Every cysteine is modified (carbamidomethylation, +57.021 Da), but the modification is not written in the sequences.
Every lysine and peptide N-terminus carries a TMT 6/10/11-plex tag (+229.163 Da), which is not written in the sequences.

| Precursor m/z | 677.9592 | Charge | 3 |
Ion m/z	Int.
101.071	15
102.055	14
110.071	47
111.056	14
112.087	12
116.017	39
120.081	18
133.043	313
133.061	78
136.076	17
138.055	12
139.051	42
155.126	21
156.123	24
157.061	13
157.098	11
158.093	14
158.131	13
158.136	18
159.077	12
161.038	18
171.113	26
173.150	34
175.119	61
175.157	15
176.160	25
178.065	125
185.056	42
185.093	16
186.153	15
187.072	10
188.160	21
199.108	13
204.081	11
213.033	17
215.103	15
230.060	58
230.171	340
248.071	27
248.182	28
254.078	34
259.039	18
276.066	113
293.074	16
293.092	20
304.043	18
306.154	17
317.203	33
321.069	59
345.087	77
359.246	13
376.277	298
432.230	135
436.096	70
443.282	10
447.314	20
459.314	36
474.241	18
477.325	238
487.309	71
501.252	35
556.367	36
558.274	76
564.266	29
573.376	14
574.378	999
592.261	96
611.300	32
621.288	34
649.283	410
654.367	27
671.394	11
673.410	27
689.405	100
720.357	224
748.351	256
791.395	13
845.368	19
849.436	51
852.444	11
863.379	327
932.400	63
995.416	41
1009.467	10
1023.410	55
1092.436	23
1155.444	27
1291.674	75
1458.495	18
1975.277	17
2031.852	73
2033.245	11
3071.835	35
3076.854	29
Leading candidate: SDCGVDCCCDPTK
Confidence: almost certain
Precursor error: -0.7 ppm
Bonds covered: 12 of 12
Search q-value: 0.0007
Source protein: Chromosome-associated kinesin KIF4A (KIF4A, O95239)
Residues: 1104-1116
Taxon: Homo sapiens
Observed mass: 2030.856 Da
Ion assignments: 133.04 immonium C(cam); 157.10 int(GV); 171.11 int(PT-CO); 199.11 int(PT); 215.10 int(VD); 230.17 whole tag; 248.07 int(DC-CO); 276.07 int(DC); 293.07 int(CC-CO); 317.20 b1; 321.07 int(CC); 359.25 y1-NH3; 376.28 y1; 432.23 b2; 436.10 int(DCC); 459.31 y2-H2O; 477.33 y2; 556.37 y3-H2O; 564.27 a3; 574.38 y3; 592.26 b3; 621.29 a4; 649.28 b4; 671.39 y4-H2O; 689.41 y4; 720.36 a5; 748.35 b5; 845.37 b6-H2O; 849.44 y5; 863.38 b6; 995.42 a7; 1009.47 y6; 1023.41 b7; 1458.50 b10

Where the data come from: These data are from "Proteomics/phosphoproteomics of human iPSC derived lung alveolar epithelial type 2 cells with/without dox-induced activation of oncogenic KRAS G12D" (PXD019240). The sample material stems from Homo sapiens. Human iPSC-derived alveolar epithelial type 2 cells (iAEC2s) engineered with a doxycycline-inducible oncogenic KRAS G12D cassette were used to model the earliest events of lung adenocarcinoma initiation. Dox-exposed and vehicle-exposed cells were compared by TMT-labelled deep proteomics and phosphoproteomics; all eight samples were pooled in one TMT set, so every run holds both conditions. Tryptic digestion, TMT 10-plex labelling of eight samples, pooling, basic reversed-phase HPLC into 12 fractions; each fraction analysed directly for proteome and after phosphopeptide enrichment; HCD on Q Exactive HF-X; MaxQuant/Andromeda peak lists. Proteins were cut into peptides with trypsin. Mass spectrometer: Q Exactive HF-X. Fragment peaks have been charge-reduced to 1+ wherever their charge could be determined.